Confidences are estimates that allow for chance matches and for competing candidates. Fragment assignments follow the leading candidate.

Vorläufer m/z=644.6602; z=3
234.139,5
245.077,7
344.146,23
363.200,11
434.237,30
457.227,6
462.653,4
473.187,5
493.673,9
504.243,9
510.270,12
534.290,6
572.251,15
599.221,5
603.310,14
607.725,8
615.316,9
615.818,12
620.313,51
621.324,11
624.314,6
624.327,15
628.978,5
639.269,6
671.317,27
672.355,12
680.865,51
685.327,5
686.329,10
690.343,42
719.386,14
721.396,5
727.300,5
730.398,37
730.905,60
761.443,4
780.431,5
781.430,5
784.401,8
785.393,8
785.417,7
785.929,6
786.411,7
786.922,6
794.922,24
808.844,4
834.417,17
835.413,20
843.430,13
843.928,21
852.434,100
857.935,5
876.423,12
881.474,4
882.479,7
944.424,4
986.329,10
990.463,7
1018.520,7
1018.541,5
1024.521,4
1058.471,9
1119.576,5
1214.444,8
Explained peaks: 534.290: y5, 780.431: y7, 881.474: y8, 1018.541: y9, 1119.576: y10, 624.327: y11^2, 680.865: y12^2, 730.398: y13^2, 794.922: y14^2, 852.434: y15^2, 344.146: b3, 473.187: b4, 572.251: b5, 615.316: y11-H2O^2, 615.818: y11-NH3^2, 672.355: y12-NH3^2, 721.396: y13-H2O^2, 785.929: y14-H2O^2, 786.411: y14-NH3^2, 843.430: y15-H2O^2, 843.928: y15-NH3^2, 245.077: int DE, 457.227: int LDEV, 730.905: y13^2 isotope
Sequences that fit:
1. DLDEVLQTHTVFSNVSK [0.50]
2. DIDEVLQTHTVFSNVSK [0.50]
Observed mass: 1930.959 Da

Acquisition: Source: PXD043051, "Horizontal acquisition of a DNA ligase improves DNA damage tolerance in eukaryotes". The sample was sourced from Adineta vaga. Protease for the digest: trypsin. Analysis was carried out on timsTOF Pro.